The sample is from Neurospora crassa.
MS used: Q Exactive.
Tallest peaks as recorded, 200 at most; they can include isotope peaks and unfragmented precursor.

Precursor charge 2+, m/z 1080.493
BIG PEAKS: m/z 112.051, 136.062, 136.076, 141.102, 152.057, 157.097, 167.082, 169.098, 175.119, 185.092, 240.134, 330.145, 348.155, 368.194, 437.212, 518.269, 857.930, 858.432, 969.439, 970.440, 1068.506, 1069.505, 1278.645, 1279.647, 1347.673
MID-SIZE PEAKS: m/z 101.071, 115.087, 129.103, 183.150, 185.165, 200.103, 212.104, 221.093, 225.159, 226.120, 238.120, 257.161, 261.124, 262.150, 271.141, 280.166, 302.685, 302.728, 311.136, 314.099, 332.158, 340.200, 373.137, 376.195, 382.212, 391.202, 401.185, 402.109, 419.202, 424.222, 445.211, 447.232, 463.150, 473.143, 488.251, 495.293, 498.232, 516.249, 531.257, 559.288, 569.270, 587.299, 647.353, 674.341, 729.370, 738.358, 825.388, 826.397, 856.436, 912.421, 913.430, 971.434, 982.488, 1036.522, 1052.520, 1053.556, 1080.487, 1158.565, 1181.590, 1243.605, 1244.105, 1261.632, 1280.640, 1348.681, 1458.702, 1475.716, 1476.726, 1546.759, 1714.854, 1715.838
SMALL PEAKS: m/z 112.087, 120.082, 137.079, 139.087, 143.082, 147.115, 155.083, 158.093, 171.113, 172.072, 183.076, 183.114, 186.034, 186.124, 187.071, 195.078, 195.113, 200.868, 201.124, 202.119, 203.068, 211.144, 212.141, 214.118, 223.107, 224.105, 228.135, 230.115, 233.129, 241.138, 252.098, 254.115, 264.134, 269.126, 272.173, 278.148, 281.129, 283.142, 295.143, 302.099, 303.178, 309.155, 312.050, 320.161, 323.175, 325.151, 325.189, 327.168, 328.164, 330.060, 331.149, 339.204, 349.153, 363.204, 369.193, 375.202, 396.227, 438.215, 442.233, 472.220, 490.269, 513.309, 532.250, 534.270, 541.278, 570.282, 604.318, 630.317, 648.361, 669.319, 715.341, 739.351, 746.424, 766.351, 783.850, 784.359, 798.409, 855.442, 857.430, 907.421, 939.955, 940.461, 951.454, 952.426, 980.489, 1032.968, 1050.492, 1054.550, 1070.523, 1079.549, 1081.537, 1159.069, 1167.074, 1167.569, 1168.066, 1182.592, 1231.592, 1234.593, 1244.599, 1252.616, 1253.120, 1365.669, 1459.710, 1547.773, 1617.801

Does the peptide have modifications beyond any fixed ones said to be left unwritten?
Yes. Modification list: phosphorylation on S8.

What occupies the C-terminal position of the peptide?
Arginine, written R.

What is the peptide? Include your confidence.
PSYPAAQS[+79.9663]PIVGSSGYAANSR (very high, 99%)

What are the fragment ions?
175.12 y1
262.15 y2
376.20 y3
447.23 y4
518.27 y5
738.36 y7
825.39 y8
912.42 y9
969.44 y10
1068.51 y11
1181.59 y12
1278.65 y13
185.09 b2
348.16 b3
445.21 b4
516.25 b5
715.34 b7
158.09 y1-NH3
952.43 y10-NH3
1050.49 y11-H2O
1261.63 y13-NH3
1347.67 y14-H3PO4
674.34 y14-H3PO4(2+)
1475.72 y15-H3PO4
1546.76 y16-H3PO4
1617.80 y17-H3PO4
1714.85 y18-H3PO4
857.93 y18-H3PO4(2+)
167.08 b2-H2O
330.15 b3-H2O
498.23 b5-H2O
569.27 b6-H2O
784.36 b8-H3PO4
157.10 a2
320.16 a3
488.25 a5
1080.49 prec(2+)
115.09 AA-CO internal
141.10 PA-CO internal
143.08 AA internal
169.10 PA internal
183.15 PI-CO internal
200.10 AQ internal
211.14 PI internal
221.09 GY internal
233.13 YP-CO internal
240.13 PAA internal
261.12 YP internal
271.14 AAQ internal
332.16 YPA internal
368.19 PAAQ internal
101.07 immonium Q
112.09 immonium R-NH3
136.08 immonium Y
137.08 immonium Y 13C
241.14 PAA internal 13C
331.15 b3-H2O 13C
349.15 b3 13C
369.19 PAAQ internal 13C
570.28 b6-H2O 13C
739.35 y7 13C
826.40 y8 13C
858.43 y18-H3PO4(2+) 13C
913.43 y9 13C
970.44 y10 13C
971.43 y10 13C2
1069.51 y11 13C
1070.52 y11 13C2
1182.59 y12 13C
1279.65 y13 13C
1280.64 y13 13C2
1348.68 y14-H3PO4 13C
1476.73 y15-H3PO4 13C
1547.77 y16-H3PO4 13C
1715.84 y18-H3PO4 13C

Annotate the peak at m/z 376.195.
Peak at m/z 376.195, assigned y3: the last 3 residues (NSR), charge 1+.

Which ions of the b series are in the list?
b2, b3, b4, b5 and b7.